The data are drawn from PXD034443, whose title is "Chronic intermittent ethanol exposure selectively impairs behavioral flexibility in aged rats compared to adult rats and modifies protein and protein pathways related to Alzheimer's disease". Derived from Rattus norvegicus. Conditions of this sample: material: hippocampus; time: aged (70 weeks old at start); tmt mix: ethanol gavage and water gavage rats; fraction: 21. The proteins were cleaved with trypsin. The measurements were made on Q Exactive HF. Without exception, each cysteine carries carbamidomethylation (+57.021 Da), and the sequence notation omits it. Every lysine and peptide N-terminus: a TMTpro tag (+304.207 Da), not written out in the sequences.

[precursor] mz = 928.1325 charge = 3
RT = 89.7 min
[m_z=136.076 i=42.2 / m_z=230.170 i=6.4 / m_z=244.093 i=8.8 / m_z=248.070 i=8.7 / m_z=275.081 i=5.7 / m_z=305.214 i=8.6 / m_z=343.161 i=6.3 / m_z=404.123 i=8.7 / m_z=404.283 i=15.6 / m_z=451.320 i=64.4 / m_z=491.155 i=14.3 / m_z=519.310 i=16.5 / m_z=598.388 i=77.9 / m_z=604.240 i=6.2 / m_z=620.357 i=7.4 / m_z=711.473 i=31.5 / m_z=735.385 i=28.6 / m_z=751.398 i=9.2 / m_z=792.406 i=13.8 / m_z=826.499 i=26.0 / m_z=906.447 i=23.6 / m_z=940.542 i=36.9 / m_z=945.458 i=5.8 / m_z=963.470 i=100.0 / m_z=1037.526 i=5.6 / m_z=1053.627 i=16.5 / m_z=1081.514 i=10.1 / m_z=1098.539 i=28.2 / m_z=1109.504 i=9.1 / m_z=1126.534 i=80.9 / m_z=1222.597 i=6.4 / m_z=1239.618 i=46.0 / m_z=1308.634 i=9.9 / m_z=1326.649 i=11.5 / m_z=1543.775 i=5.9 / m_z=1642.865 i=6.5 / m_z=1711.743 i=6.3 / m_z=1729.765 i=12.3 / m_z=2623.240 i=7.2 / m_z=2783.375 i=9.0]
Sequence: VDTDGNGYISCNELNDLFK
Confidence: very high
Other contenders: none found
Modifications: only the fixed ones
Precursor mass error: -0.7 ppm
Matched intensity: 93%
Backbone bonds with an ion: 16 of 18
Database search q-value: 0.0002
Taxon: Rattus norvegicus
Peak identities:
[m_z=136.076 i=42.2 ion=immonium Y / m_z=230.170 i=6.4 ion=? / m_z=244.093 i=8.8 ion=int NE / m_z=248.070 i=8.7 ion=int SC / m_z=275.081 i=5.7 ion=int CN / m_z=305.214 i=8.6 ion=cleaved tag / m_z=343.161 i=6.3 ion=int LND / m_z=404.123 i=8.7 ion=int CNE / m_z=404.283 i=15.6 ion=b1 / m_z=451.320 i=64.4 ion=y1 / m_z=491.155 i=14.3 ion=int SCNE / m_z=519.310 i=16.5 ion=b2 / m_z=598.388 i=77.9 ion=y2 / m_z=604.240 i=6.2 ion=? / m_z=620.357 i=7.4 ion=b3 / m_z=711.473 i=31.5 ion=y3 / m_z=735.385 i=28.6 ion=b4 / m_z=751.398 i=9.2 ion=? / m_z=792.406 i=13.8 ion=b5 / m_z=826.499 i=26.0 ion=y4 / m_z=906.447 i=23.6 ion=b6 / m_z=940.542 i=36.9 ion=y5 / m_z=945.458 i=5.8 ion=b7-H2O / m_z=963.470 i=100.0 ion=b7 / m_z=1037.526 i=5.6 ion=? / m_z=1053.627 i=16.5 ion=y6 / m_z=1081.514 i=10.1 ion=? / m_z=1098.539 i=28.2 ion=a8 / m_z=1109.504 i=9.1 ion=b8-NH3 / m_z=1126.534 i=80.9 ion=b8 / m_z=1222.597 i=6.4 ion=b9-NH3 / m_z=1239.618 i=46.0 ion=b9 / m_z=1308.634 i=9.9 ion=b10-H2O / m_z=1326.649 i=11.5 ion=b10 / m_z=1543.775 i=5.9 ion=y10 / m_z=1642.865 i=6.5 ion=? / m_z=1711.743 i=6.3 ion=b13-H2O / m_z=1729.765 i=12.3 ion=b13 / m_z=2623.240 i=7.2 ion=? / m_z=2783.375 i=9.0 ion=?]